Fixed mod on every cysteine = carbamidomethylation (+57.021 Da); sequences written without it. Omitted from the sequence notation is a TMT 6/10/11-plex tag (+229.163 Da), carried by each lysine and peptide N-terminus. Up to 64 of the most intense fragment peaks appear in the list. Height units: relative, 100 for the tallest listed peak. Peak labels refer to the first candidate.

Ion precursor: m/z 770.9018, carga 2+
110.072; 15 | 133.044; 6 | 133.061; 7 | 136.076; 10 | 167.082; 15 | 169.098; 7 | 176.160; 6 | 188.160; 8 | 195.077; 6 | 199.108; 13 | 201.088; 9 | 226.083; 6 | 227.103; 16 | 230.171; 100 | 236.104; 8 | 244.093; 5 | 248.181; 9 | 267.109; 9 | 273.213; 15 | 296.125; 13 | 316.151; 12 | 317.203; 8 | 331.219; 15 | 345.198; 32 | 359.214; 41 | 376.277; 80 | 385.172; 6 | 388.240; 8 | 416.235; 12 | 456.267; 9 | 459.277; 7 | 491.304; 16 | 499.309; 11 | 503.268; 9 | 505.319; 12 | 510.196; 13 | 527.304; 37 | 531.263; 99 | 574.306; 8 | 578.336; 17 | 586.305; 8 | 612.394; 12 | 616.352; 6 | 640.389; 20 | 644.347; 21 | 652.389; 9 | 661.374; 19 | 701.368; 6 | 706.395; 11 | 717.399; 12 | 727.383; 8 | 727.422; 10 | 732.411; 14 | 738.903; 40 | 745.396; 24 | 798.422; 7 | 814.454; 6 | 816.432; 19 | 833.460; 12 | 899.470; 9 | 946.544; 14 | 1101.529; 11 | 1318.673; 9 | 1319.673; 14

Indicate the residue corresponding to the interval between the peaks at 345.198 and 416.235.
Gap: 71.037 | Match: alanine (A) | Residue mass: 71.037

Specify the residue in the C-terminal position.
Lysine, K.

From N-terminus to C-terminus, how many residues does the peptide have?
10 amino acid residues.

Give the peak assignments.
y1 +K (376.277) | y2 +D (491.304) | y3 +S (578.336) | b1 +D (345.198) | b2 +A (416.235) | b3 +N(+0.98) (531.263) | b4 +L (644.347) | b5 +T (745.396) | b6 +A (816.432) | y4-CH4SO (661.374) | y5-CH4SO (732.411) | y6-CH4SO (833.460) | y7-CH4SO (946.544) | b5-H2O (727.383) | b6-H2O (798.422) | b7-CH4SO (899.470) | b9-CH4SO (1101.529) | a1 (317.203) | a2 (388.240) | a3 (503.268) | a4 (616.352) | a5 (717.399) | precursor-CH4SO^2 (738.903) | whole tag (230.171)

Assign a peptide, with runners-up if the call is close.
  DAN(+0.98)LTAM(+15.99)SDK	0.99

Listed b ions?
b1, b2, b3, b4, b5 and b6.

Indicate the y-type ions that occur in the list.
y1, y2 and y3.

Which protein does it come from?
Neuroserpin (Serpini1, O35684), residues 319 to 328.

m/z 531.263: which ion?
m/z 531.263 is due to b3, that is, the first 3 residues (DAN), charge 1+.